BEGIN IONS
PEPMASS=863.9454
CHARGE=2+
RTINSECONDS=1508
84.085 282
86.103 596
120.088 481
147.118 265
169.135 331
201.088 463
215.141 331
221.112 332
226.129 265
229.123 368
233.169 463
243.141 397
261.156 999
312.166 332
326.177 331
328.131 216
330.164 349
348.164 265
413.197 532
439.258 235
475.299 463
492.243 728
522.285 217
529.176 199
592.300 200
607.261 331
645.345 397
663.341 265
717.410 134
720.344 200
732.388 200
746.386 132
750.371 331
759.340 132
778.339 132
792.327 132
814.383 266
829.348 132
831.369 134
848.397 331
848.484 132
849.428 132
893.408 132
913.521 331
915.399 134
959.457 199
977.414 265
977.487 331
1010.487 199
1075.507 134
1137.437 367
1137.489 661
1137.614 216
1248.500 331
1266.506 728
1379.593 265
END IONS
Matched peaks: {"147.118": "y1", "261.156": "y2", "475.299": "y4", "717.410": "y6", "913.521": "y8", "1137.614": "y10", "229.123": "b2", "330.164": "b3", "814.383": "b7", "1010.487": "b9", "243.141": "y2-H2O", "312.166": "b3-H2O", "663.341": "b6-CH4SO", "750.371": "b7-CH4SO", "893.408": "b8-H2O", "413.197": "int SPVE", "439.258": "int PVEI"}
Proposed peptide: LDTIM[Oxidation]HSPVEITINK
P(correct): 99%
Could also be: none
Molecular formula: C75H127N19O25S
Explained intensity: 33%
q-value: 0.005
Observed mass: 1725.876 Da
Likely also present: AEFIEC[Carbamidomethyl]EQLDETSR [z=2] - b2 201.088, y4 492.243, y5 607.261, y6 720.344, y7 848.397, y9 1137.489, y10 1266.506, y11 1379.593

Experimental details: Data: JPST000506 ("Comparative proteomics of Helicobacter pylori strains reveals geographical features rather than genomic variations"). Proteins were proteolysed with trypsin.